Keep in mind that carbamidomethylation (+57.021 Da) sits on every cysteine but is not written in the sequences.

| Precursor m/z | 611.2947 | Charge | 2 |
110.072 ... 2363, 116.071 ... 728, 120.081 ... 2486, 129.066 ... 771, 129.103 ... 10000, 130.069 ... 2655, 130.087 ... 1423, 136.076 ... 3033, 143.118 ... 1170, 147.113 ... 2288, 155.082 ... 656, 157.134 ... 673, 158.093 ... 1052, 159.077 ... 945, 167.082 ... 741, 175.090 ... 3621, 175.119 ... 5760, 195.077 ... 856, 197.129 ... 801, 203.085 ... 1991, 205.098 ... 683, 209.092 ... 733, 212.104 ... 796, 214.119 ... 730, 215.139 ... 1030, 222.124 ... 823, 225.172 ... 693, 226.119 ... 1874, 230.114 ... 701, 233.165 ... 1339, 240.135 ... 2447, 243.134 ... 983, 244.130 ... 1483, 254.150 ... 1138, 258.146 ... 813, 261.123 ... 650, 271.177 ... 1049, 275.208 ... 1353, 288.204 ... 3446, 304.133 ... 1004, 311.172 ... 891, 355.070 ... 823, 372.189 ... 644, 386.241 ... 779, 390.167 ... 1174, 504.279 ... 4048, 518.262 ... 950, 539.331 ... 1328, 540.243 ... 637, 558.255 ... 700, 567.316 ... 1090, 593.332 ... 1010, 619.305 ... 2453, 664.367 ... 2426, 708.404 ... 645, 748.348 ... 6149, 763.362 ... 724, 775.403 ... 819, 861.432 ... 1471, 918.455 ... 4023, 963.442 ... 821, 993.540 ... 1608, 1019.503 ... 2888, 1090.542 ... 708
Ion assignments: 175.119 y1 | 288.204 y2 | 504.279 y4 | 619.305 y5 | 748.348 y6 | 861.432 y7 | 918.455 y8 | 1019.503 y9 | 1090.542 y10 | 203.085 b2 | 304.133 b3 | 158.093 y1-NH3 | 271.177 y2-NH3 | 175.090 a2 | 212.104 internal-ATG-H2O | 230.114 internal-ATG
Candidate: MATGIEDSELR [secure]
PTMs: none
Share of listed intensity explained: 39%
Bonds covered: 9 of 10

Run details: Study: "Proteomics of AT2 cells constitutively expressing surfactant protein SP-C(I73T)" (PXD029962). The sample material stems from Mus musculus. Sample details: strain: C57BL/6J; material: isolated lung alveolar type 2 cells; genotype: wild type (WT/CreERT). The digesting enzyme was trypsin. The spectra come from Q Exactive HF, and fragmentation was by HCD.